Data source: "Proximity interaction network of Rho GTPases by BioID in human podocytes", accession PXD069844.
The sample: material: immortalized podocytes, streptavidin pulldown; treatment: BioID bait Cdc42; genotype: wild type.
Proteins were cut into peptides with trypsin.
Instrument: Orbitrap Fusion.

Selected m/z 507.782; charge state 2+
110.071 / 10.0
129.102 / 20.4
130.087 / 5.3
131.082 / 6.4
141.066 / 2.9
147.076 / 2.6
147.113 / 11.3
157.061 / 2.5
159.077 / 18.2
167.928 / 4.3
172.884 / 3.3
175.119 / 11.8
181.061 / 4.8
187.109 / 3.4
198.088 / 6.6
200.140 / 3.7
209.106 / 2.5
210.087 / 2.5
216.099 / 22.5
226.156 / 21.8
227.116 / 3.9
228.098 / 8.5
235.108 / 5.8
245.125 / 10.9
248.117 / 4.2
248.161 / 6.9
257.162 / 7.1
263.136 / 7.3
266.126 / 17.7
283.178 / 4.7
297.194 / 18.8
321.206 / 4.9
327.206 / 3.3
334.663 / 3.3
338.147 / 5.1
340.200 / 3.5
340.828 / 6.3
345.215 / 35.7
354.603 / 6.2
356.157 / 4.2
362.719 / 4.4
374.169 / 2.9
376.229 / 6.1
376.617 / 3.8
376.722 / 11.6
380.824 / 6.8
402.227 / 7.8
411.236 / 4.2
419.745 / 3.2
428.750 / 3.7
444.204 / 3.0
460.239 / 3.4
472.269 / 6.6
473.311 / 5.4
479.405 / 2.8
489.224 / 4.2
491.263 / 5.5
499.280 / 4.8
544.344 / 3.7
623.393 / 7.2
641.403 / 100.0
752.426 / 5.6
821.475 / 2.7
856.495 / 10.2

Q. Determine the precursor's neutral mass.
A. (m/z − 1.00728) × 2 = 1013.549 Da.

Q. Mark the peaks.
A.
ion	m/z
y1	147.113
y2	248.161
y3	345.215
y4	473.311
y5	544.344
y6	641.403
y6 2+	321.206
y8	856.495
y8 2+	428.750
y9 2+	472.269
b2	159.077
b4	374.169
y1-H2O	129.102
y1-NH3	130.087
y3-H2O	327.206
y6-H2O	623.393
y7-NH3	752.426
y7-H2O 2+	376.229
y7-NH3 2+	376.722
y8-H2O 2+	419.745
b2-H2O	141.066
b3-H2O	228.098
b4-H2O	356.157
a2	131.082
p-NH3 2+	499.280
SQ-H2O internal	198.088
AK internal	200.140
SQ internal	216.099
KP internal	226.156
PAK internal	297.194

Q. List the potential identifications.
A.
- ASSQPAKPTK (99%)

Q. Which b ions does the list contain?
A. b2 and b4.

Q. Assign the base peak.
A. m/z 641.403 is labelled y6, which refers to the last 6 residues (PAKPTK), charge 1+.

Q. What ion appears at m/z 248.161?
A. The signal at m/z 248.161 corresponds to y2, namely the last 2 residues (TK), charge 1+.